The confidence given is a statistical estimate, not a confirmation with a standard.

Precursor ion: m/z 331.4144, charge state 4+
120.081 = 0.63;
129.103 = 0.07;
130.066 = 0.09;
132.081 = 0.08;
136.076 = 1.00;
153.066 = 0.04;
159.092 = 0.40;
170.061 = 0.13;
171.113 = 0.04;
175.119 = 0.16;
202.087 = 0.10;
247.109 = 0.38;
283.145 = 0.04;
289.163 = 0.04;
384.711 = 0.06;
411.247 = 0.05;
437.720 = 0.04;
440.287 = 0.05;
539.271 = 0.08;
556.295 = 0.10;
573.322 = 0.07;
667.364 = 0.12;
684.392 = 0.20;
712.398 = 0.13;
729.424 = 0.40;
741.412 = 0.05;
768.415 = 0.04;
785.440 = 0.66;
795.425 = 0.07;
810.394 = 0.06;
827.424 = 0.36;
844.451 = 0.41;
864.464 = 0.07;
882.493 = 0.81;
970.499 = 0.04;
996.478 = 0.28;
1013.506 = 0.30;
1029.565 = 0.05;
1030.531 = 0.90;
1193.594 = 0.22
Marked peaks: {"y1": 175.12, "y2": 289.16, "y4": 573.32, "y5": 729.42, "y6": 844.45, "y7": 1030.53, "y8": 1193.59, "y4-NH3": 556.30, "y5-NH3": 712.40, "y6-NH3": 827.42, "y7-NH3": 1013.51, "imm Y": 136.08, "imm W": 159.09}
Proposed peptides:
- EYWDRQRNR	0.99
Precursor error: +0.7 ppm | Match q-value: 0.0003 | Protein's organism: Homo sapiens

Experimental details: The origin of the sample is Homo sapiens. Conditions of this sample: material: lung tumor tissue; clinical group: non-small cell lung carcinoma; extract: MHC class I immunoprecipitation (W6/32), eluted peptides. No protease digestion was performed before the peptides were measured. Run on orbitrap.